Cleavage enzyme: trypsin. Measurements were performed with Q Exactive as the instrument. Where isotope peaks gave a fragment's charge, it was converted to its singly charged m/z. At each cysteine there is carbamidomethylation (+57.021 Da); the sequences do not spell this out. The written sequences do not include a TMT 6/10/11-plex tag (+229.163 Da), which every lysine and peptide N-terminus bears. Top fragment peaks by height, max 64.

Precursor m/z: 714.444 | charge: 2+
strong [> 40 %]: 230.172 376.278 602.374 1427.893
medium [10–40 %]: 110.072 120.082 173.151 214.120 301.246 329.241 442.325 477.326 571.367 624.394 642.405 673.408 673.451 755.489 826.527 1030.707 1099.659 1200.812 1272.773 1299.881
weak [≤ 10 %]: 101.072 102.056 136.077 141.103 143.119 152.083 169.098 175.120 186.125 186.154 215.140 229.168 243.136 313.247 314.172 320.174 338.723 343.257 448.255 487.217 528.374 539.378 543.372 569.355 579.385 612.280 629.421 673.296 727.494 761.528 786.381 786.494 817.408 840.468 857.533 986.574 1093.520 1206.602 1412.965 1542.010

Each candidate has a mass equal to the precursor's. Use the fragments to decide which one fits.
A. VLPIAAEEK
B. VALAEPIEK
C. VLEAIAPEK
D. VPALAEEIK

Final answer: C, VLEAIAPEK.

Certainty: 99%
Ions assigned: [(230.172, "whole tag"), (1427.893, "prec"), (602.374, "y3"), (376.278, "y1"), (329.241, "b1"), (642.405, "b4"), (571.367, "b3"), (755.489, "b5"), (826.527, "b6"), (673.408, "y4"), (301.246, "a1"), (442.325, "b2"), (624.394, "b4-H2O"), (1099.659, "y8"), (857.533, "y6"), (786.494, "y5"), (243.136, "LE internal"), (102.056, "immonium E"), (169.098, "AP internal"), (986.574, "y7"), (215.140, "LE-CO internal"), (727.494, "a5"), (314.172, "LEA internal"), (543.372, "a3"), (141.103, "AP-CO internal")]